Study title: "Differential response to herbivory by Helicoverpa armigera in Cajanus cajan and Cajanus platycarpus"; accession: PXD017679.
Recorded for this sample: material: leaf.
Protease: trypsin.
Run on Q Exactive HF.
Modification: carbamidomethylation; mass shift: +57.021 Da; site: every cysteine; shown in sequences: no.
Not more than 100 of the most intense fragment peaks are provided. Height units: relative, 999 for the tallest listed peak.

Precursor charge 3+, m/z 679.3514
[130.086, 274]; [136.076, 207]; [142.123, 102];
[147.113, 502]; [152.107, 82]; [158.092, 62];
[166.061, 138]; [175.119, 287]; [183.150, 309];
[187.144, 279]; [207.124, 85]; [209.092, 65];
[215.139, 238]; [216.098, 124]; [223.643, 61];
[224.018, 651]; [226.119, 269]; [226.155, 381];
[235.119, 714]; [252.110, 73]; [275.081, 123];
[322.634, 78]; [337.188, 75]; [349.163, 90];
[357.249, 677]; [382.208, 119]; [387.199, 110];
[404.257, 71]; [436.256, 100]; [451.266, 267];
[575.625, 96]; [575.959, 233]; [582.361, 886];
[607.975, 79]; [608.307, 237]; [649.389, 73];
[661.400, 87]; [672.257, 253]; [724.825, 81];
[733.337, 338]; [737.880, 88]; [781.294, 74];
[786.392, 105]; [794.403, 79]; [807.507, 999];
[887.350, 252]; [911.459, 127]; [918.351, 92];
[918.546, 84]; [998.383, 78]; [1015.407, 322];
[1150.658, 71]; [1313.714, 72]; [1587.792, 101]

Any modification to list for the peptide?
Negative.

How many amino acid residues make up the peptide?
Residue count: 17.

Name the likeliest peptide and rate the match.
{"LTPHNCYSQQPKPQPIK": 0.99}

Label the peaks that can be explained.
m/z 130.086: y1-NH3
m/z 136.076: Imm-Y
m/z 147.113: y1
m/z 187.144: a2
m/z 207.124: int PH-CO
m/z 215.139: b2
m/z 216.098: int SQ
m/z 226.119: int QP
m/z 226.155: int PK
m/z 235.119: int PH
m/z 252.110: int HN
m/z 275.081: int NC
m/z 349.163: int PHN
m/z 357.249: y3
m/z 404.257: y7++
m/z 436.256: int PQPI
m/z 451.266: int QPKP
m/z 575.625: y14+++
m/z 582.361: y5
m/z 607.975: y15+++
m/z 661.400: int PKPQPI
m/z 672.257: int PHNCY
m/z 794.403: y13++
m/z 807.507: y7
m/z 911.459: y15++
m/z 918.546: y8-NH3
m/z 1150.658: y10
m/z 1313.714: y11
m/z 1587.792: y13